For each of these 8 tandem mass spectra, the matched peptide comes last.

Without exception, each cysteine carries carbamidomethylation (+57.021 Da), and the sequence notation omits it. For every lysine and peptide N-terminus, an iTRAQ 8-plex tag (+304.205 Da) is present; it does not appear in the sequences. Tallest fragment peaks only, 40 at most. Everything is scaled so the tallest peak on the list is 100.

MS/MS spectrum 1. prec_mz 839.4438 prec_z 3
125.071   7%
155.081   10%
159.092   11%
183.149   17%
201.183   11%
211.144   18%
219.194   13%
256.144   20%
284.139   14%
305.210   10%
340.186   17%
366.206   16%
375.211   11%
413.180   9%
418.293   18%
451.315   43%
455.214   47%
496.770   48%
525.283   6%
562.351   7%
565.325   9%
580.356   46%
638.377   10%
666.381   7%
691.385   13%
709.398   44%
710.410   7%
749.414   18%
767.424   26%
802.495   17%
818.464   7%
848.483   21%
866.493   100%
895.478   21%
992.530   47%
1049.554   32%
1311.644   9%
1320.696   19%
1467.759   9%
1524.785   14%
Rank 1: LM(ox)TTVPLEDFGPWEEK (99%)
Ion assignments: 155.081 = int GP; 159.092 = immonium W; 183.149 = int PL-CO; 211.144 = int PL; 256.144 = int PW-CO; 284.139 = int PW; 305.210 = whole tag; 340.186 = int PLE; 413.180 = int PWE; 418.293 = b1; 451.315 = y1; 455.214 = int PLED; 496.770 = y5++; 525.283 = y6++; 562.351 = y2-H2O; 565.325 = b2; 580.356 = y2; 638.377 = a3; 666.381 = b3; 691.385 = y3-H2O; 709.398 = y3; 749.414 = b4-H2O; 767.424 = b4; 802.495 = b5-CH4SO; 848.483 = b5-H2O; 866.493 = b5; 895.478 = y4; 992.530 = y5; 1049.554 = y6; 1311.644 = y8; 1320.696 = b9; 1467.759 = b10; 1524.785 = b11

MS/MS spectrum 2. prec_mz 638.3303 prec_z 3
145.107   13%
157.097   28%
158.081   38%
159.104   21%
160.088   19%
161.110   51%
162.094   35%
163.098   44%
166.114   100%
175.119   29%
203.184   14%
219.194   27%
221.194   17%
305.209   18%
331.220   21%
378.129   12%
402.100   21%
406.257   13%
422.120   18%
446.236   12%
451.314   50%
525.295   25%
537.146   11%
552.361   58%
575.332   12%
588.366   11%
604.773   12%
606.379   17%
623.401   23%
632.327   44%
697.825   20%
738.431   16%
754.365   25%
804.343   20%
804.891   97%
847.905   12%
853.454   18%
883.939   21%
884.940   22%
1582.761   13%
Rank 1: TLSVSSGGVSCQDRR (90%)
Ion assignments: 166.114 = y2++; 175.119 = y1; 331.220 = y2; 406.257 = b1; 588.366 = b3-H2O; 604.773 = y11++; 606.379 = b3; 632.327 = precursor-H2O+++; 697.825 = y13++; 754.365 = y14++; 804.343 = y6-NH3; 1582.761 = b13

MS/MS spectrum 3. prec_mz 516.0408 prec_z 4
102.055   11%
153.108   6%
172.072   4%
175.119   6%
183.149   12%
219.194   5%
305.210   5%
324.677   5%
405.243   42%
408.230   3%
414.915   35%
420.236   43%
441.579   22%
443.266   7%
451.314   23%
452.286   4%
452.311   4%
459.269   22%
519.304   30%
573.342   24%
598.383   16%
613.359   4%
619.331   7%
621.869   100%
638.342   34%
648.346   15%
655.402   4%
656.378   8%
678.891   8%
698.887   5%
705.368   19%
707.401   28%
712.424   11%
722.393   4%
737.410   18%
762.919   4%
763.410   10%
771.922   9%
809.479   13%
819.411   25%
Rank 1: DVEGNPIFGRGEIVVR (99%)
Ion assignments: 102.055 = immonium E; 172.072 = int GN; 175.119 = y1; 305.210 = whole tag; 414.915 = y11+++; 420.236 = b1; 443.266 = y8++; 519.304 = b2; 573.342 = y10++; 613.359 = y11-NH3++; 621.869 = y11++; 648.346 = b3; 678.891 = y12++; 698.887 = y13-NH3++; 705.368 = b4; 707.401 = y13++; 762.919 = y14-H2O++; 763.410 = y14-NH3++; 771.922 = y14++; 819.411 = b5

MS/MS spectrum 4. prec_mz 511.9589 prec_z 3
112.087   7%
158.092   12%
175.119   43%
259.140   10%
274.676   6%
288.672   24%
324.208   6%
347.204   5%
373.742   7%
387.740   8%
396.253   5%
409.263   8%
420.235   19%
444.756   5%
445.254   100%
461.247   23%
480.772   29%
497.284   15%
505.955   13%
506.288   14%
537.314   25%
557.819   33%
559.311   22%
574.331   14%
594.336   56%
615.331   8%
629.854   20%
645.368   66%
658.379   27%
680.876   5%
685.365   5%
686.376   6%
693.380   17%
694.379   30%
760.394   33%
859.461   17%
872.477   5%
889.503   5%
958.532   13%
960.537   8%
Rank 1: DRVVDALNATR (99%)
Ion assignments: 112.087 = immonium R-NH3; 158.092 = y1-NH3; 175.119 = y1; 259.140 = y2-NH3; 288.672 = b2++; 347.204 = y3; 387.740 = b4++; 420.235 = b1; 445.254 = b5++; 461.247 = y4; 480.772 = b6++; 505.955 = precursor-H2O+++; 506.288 = precursor-NH3+++; 537.314 = b7++; 557.819 = y10++; 559.311 = b2-NH3; 574.331 = y5; 594.336 = b8++; 629.854 = b9++; 645.368 = y6; 658.379 = b3-NH3; 760.394 = y7; 859.461 = y8; 872.477 = b5-NH3; 889.503 = b5; 958.532 = y9; 960.537 = b6

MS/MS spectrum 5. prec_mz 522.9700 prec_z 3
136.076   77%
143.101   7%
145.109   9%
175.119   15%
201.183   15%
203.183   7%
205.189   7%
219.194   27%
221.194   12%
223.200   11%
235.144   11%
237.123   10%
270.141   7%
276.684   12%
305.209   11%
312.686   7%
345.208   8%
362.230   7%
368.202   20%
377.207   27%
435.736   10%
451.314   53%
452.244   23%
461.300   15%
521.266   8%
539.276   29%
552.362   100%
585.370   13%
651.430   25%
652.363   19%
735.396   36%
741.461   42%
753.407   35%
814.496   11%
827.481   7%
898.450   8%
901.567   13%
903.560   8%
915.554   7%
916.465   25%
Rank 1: M(ox)SLTYVTK (99%)
Ion assignments: 136.076 = immonium Y; 276.684 = y2++; 305.209 = whole tag; 451.314 = y1; 452.244 = b1; 521.266 = b2-H2O; 539.276 = b2; 552.362 = y2; 651.430 = y3; 652.363 = b3; 735.396 = b4-H2O; 753.407 = b4; 814.496 = y4; 898.450 = b5-H2O; 916.465 = b5

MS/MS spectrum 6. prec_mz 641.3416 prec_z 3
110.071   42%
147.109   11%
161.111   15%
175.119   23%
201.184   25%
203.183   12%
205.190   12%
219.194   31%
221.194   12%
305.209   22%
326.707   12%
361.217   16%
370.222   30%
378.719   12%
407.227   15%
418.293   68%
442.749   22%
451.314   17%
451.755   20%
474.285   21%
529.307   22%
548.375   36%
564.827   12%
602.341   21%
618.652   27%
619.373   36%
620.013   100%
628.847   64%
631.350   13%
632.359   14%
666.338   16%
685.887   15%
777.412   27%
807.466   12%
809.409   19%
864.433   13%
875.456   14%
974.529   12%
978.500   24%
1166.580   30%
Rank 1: SGVAHGSFSNDVTALR (90%)
Ion assignments: 110.071 = immonium H; 175.119 = y1; 378.719 = b5++; 407.227 = b6++; 619.373 = b4; 875.456 = y8; 1166.580 = y11

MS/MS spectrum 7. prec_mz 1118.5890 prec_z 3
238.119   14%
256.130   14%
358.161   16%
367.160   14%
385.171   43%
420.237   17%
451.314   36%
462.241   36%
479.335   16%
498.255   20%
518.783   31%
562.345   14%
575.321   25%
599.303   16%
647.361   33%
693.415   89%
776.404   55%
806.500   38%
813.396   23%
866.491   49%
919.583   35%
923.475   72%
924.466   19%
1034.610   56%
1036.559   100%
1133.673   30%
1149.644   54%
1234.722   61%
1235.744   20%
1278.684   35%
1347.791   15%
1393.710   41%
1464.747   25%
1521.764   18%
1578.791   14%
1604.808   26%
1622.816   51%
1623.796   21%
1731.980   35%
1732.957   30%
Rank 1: DQVEFLLEDAGTPGTEITVDLINQK (90%)
Ion assignments: 238.119 = int GTP-H2O; 256.130 = int GTP; 358.161 = int LED; 385.171 = int PGTE; 420.237 = b1; 451.314 = y1; 498.255 = int PGTEI; 562.345 = y2-NH3; 599.303 = int PGTEIT; 647.361 = b3; 693.415 = y3; 776.404 = b4; 806.500 = y4; 866.491 = y13++; 919.583 = y5; 923.475 = b5; 1034.610 = y6; 1036.559 = b6; 1133.673 = y7; 1149.644 = b7; 1234.722 = y8; 1278.684 = b8; 1393.710 = b9; 1464.747 = b10; 1521.764 = b11; 1604.808 = b12-H2O; 1622.816 = b12; 1731.980 = y13

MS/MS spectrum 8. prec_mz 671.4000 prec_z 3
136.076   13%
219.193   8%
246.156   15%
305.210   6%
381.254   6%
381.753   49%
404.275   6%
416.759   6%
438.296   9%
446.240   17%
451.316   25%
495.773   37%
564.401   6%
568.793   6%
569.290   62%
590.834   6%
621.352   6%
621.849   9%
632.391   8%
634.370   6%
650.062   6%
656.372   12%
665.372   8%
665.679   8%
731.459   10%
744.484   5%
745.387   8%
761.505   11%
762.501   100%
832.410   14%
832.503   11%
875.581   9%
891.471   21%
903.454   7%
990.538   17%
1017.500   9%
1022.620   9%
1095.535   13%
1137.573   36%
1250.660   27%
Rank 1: ESLQEVM(ox)IPTLK (90%)
Ion assignments: 305.210 = whole tag; 381.753 = y4++; 438.296 = y5++; 451.316 = y1; 564.401 = y2; 634.370 = b3; 744.484 = y4-H2O; 762.501 = y4; 875.581 = y5; 891.471 = b5; 990.538 = b6; 1022.620 = y6; 1137.573 = b7; 1250.660 = b8

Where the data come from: Sample species: Phaeodactylum tricornutum. Digestion of the proteins employed trypsin. Spectra from LTQ Orbitrap Velos.